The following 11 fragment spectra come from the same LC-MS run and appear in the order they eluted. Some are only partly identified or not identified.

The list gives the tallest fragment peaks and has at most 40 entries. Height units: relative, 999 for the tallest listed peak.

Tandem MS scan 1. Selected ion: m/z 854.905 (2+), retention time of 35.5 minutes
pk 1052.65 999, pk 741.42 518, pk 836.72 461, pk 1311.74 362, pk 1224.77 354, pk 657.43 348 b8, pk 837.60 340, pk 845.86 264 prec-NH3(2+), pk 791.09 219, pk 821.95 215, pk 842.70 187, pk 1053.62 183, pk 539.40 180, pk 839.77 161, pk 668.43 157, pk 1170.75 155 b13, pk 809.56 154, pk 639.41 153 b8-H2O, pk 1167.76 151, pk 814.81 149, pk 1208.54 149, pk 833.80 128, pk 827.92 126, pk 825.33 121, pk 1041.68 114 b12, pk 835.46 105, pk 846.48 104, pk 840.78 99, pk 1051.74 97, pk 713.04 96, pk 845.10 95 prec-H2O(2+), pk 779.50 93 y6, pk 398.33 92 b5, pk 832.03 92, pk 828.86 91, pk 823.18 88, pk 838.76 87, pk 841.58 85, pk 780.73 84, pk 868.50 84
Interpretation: GAVGLSGDPSSLESQM[Oxidation]R isolated at M+2 - weak, 60%

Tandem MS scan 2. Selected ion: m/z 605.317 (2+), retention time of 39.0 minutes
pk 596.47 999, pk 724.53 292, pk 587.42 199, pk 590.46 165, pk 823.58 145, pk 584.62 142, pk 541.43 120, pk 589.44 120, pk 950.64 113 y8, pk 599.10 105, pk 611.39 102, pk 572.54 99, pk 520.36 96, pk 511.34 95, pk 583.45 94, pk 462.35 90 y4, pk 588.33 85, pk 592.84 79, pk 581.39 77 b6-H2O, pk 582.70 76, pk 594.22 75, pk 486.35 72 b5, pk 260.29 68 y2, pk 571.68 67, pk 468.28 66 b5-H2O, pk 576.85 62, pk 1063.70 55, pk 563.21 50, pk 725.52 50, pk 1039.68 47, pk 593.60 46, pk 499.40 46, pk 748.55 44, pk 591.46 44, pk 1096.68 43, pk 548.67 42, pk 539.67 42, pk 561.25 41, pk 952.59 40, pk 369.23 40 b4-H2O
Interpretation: LGSEVLM[Oxidation]SDLK isolated at M+2 - moderate, 75%

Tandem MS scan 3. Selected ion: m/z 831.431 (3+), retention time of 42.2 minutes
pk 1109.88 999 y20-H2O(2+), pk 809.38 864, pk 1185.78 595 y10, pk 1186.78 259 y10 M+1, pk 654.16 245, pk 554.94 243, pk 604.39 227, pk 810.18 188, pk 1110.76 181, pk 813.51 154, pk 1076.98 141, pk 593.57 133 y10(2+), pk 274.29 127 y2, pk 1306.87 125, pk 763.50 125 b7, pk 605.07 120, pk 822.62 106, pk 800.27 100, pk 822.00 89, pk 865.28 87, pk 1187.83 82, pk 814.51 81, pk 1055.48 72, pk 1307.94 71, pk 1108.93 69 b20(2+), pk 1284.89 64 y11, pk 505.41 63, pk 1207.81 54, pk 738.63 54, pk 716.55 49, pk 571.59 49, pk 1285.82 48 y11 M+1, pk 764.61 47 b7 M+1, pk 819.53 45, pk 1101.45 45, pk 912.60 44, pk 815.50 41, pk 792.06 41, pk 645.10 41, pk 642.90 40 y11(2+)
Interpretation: RPEGPPEPM[Oxidation]VVVPVDVEKEDVR isolated at M+3 - weak, 55%

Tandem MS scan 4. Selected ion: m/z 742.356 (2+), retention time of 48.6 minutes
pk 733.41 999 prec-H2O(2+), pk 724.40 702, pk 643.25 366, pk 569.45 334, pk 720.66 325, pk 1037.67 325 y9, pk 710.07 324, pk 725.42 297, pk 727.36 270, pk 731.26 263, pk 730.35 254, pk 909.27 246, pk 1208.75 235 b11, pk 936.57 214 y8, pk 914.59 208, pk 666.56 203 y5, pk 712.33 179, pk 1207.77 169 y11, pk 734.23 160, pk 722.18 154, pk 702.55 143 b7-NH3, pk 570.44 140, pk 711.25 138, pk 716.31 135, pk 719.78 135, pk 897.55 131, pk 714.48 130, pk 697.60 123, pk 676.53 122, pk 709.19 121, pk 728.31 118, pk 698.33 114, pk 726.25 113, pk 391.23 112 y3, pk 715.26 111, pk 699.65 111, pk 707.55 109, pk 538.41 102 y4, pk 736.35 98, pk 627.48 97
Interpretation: FEGLTGNVQFN[Deamidated]EK - strong, 95%
Mods: deamidation on N11
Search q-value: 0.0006
Protein match: Glutamate receptor 1 (Gria1, P23818)
Residues: 346-358
Residues the ladder does not order: F1-E2, G3-L4, G6-V8, E12-K13

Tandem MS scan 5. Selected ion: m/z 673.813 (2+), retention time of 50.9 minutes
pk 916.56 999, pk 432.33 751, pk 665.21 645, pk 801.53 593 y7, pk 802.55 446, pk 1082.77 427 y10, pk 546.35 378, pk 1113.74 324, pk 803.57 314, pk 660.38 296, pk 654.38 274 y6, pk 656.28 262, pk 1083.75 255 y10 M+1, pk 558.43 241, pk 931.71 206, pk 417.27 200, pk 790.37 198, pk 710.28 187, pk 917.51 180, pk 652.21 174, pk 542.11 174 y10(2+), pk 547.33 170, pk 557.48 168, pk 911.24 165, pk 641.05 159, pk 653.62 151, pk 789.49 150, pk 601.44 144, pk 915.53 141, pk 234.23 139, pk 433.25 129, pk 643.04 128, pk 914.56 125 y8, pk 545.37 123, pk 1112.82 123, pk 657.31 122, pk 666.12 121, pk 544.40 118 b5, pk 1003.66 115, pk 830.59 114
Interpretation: M[Oxidation]DPAIFSTGDFK isolated at M+2 - moderate, 70%

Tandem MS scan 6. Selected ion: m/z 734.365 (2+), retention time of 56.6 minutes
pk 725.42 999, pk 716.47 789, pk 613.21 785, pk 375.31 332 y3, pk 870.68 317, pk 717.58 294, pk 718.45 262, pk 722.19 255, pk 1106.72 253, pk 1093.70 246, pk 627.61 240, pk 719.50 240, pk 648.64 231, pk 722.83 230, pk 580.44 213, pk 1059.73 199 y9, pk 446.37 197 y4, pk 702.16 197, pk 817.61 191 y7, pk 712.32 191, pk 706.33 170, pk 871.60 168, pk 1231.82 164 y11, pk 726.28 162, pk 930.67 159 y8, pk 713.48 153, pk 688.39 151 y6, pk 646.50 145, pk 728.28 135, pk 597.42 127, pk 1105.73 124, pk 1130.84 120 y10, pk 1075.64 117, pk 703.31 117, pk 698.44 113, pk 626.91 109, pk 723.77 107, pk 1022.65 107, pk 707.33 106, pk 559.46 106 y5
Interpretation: SM[Oxidation]TAELEELASIR isolated at M+2 - strong, 90%
Mods: oxidation on M2
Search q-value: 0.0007
Protein match: SH3 and multiple ankyrin repeat domains protein 3 (Shank3, Q4ACU6)
Residues: 694-706
Residues the ladder does not order: S1-M2, S11-R13

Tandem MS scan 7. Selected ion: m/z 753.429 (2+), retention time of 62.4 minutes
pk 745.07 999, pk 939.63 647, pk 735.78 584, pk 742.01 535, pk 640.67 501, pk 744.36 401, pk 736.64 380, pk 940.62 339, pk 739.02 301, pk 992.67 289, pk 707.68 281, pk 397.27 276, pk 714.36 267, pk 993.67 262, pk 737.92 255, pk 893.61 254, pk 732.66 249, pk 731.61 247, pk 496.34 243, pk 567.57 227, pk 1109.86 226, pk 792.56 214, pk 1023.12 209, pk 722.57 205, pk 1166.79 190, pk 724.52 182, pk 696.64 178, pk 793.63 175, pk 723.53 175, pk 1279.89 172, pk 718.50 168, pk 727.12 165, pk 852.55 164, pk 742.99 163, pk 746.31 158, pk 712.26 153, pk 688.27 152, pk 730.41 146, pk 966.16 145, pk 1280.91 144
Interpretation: unassigned

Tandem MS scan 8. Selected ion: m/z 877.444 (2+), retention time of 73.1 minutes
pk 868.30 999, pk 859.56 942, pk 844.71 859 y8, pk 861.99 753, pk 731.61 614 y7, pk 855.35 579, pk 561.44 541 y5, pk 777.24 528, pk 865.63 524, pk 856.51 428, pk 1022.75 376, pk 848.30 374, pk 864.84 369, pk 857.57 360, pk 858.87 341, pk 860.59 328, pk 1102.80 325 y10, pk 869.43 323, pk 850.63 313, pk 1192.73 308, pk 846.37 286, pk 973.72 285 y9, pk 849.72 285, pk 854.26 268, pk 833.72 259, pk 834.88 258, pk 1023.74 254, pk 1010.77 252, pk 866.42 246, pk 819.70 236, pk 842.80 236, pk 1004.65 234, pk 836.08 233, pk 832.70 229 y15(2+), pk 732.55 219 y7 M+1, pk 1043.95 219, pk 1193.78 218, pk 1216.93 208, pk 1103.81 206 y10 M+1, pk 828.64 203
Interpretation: SM[Oxidation]TAELEELGLSLVDK isolated at M+3 - weak, 45%

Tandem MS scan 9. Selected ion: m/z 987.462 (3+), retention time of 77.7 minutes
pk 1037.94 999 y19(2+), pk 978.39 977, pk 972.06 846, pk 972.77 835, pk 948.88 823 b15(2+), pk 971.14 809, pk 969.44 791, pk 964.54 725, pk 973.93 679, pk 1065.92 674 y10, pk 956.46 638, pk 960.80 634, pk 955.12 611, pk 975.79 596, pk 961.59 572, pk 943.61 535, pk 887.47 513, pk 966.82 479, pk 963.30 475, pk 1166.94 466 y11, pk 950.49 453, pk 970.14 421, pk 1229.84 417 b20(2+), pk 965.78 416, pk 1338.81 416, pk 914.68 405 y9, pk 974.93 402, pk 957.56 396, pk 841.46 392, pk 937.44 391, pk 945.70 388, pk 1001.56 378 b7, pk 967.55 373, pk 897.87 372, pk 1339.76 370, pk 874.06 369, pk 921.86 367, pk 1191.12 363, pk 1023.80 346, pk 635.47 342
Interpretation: NYEFM[+15.9949]WNPHLGYILTC[+47.9847]PSNLGTGLR - weak, 40%

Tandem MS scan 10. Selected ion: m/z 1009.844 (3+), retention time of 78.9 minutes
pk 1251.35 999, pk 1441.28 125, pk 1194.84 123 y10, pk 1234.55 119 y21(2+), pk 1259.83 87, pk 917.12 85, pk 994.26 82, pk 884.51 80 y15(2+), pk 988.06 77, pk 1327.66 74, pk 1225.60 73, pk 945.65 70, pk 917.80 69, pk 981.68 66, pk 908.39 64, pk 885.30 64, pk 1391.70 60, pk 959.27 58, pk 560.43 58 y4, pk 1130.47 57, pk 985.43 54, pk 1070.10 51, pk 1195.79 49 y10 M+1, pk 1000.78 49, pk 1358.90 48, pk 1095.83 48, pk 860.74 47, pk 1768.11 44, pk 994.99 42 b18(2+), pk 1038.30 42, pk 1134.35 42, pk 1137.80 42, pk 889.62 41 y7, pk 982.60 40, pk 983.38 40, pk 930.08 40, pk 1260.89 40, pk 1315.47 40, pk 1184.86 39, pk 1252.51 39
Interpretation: SGERQPIQITM[Oxidation]PFTDIGTFETVWQVK isolated at M+3 - strong, 90%
Mods: oxidation on M11
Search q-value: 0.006
Protein match: CB1 cannabinoid receptor-interacting protein 1 (Cnrip1, Q5M8N0)
Residues: 99-124
Residues the ladder does not order: S1-Q5, P6-M11, P12-I16, G17-T18, E20-V22, W23-K26

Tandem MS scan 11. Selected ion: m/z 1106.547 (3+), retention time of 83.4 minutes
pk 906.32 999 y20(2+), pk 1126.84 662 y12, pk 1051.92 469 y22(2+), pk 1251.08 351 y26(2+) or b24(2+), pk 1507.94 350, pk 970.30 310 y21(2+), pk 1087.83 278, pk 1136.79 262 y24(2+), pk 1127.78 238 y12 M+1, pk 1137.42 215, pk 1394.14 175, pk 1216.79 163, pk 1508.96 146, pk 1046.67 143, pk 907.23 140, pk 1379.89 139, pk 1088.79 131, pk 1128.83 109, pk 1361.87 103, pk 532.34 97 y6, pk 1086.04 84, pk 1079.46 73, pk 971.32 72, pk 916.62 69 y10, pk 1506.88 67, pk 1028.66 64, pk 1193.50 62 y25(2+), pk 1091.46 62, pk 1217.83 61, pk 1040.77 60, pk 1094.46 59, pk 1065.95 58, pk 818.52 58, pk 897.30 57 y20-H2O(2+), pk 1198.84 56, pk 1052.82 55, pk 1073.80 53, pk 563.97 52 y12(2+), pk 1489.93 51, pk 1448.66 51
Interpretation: SSFTM[Oxidation]FVDLGIYQPGGSGDTIPITALVGGEGGR isolated at M+2 - moderate, 80% or SSFTM[Oxidation]FVDLGIYQ[Deamidated]PGGSGDTIPITALVGGEGGR isolated at M+1 - very weak, 5%
The extra dalton could be deamidation or an isotope peak.
Protein match: Misshapen-like kinase 1 (Mink1, Q9JM52)
Residues: 925-957

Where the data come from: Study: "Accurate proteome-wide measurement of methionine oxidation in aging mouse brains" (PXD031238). The sample was prepared from Mus musculus. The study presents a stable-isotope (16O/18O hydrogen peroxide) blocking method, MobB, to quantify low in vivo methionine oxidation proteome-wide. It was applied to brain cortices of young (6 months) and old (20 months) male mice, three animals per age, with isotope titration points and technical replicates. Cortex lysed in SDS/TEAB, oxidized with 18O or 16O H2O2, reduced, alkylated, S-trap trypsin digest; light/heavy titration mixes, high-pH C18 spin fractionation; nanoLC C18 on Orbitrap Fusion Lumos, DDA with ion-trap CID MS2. The sample: strain: C57BL/6; material: brain cortex. The proteins underwent trypsin digestion. Instrument: Orbitrap Fusion Lumos (fragmentation by CID). Fragment tolerance: 0.5 m/z.